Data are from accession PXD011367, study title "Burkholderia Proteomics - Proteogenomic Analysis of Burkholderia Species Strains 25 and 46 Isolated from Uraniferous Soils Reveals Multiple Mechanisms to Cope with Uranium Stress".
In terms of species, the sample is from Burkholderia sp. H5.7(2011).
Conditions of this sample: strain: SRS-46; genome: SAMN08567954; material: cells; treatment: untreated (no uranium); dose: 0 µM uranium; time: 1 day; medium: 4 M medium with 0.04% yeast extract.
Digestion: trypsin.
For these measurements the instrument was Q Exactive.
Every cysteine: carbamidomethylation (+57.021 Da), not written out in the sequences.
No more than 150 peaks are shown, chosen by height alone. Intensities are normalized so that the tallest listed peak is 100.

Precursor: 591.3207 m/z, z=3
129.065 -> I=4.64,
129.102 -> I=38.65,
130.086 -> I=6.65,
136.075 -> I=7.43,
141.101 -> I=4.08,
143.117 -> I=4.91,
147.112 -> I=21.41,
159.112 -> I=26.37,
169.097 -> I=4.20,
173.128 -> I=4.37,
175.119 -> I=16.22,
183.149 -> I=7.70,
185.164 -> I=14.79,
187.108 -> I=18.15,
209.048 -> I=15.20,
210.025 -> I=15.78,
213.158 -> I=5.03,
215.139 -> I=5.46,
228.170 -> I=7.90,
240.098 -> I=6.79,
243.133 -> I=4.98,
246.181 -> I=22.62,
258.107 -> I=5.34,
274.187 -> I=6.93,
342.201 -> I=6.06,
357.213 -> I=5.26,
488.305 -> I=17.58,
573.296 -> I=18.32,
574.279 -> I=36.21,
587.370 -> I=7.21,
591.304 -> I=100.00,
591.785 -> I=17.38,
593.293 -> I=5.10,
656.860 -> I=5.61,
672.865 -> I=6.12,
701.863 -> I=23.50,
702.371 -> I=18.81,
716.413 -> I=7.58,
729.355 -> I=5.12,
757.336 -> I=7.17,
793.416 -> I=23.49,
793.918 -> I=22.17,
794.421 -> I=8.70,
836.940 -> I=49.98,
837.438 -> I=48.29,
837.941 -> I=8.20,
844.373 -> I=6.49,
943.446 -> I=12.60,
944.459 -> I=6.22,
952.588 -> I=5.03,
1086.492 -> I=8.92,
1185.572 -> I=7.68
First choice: VSLERQDDLEVLEVK
Conf.: firm, 99%
Modifications: none
Formula: C76H130N20O28
Error: +2.2 ppm
Cleavages seen: 8 of 14
Measured neutral mass: 1770.940 Da
Order not shown by the fragments: L3-D8, L12-E13
Peak assignments: 836.940 y14++; 837.438 y14++ iso1; 129.102 y1-H2O; 159.112 a2; 793.416 y13++; 246.181 y2; 793.918 y13++ iso1; 147.112 y1; 187.108 b2; 488.305 y4; 185.164 internal-VL-CO; 943.446 b8; 794.421 y13++ iso2; 837.941 y14++ iso2; 228.170 y2-H2O; 1185.572 b10; 716.413 y6; 587.370 y5; 130.086 y1-NH3; 342.201 internal-LEV; 215.139 internal-LE-CO; 357.213 y3-H2O; 593.293 b10++; 213.158 internal-VL; 243.133 internal-LE; 169.097 b2-H2O